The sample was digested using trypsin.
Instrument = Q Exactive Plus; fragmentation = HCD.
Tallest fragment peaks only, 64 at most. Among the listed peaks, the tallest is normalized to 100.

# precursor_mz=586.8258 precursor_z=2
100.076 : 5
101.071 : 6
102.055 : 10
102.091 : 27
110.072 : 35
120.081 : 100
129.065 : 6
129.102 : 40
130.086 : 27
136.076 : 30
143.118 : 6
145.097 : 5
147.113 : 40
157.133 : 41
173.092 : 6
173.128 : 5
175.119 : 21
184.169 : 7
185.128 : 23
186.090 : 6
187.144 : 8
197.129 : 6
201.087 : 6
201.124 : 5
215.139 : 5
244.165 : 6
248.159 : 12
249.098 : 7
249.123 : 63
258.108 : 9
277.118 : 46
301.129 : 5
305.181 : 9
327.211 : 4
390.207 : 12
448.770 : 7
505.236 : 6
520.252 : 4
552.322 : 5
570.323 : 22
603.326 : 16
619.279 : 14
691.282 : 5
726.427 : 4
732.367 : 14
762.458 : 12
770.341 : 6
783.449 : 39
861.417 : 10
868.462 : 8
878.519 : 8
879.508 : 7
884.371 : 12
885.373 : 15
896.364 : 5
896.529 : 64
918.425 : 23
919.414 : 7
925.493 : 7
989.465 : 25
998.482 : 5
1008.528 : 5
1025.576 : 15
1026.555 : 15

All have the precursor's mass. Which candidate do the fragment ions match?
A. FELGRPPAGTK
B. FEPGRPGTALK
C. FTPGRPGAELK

A. The matched b and y ions number 15 for A, 6 for B and 4 for C.

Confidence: 99%
Ions assigned: 101.07 (int AG-CO), 102.06 (imm(E)), 120.08 (imm(F)), 129.07 (int AG), 129.10 (y1-H2O+), 130.09 (y1-NH3+), 147.11 (y1+), 248.16 (y2+), 249.12 (a2+), 277.12 (b2+), 305.18 (y3+), 390.21 (b3+), 448.77 (y9++), 552.32 (y6-H2O+), 570.32 (y6+), 603.33 (b5+), 726.43 (y7+), 783.45 (y8+), 868.46 (b8+), 878.52 (y9-H2O+), 879.51 (y9-NH3+), 896.53 (y9+), 925.49 (b9+), 1008.53 (b10-H2O+), 1025.58 (y10+), 1026.56 (b10+)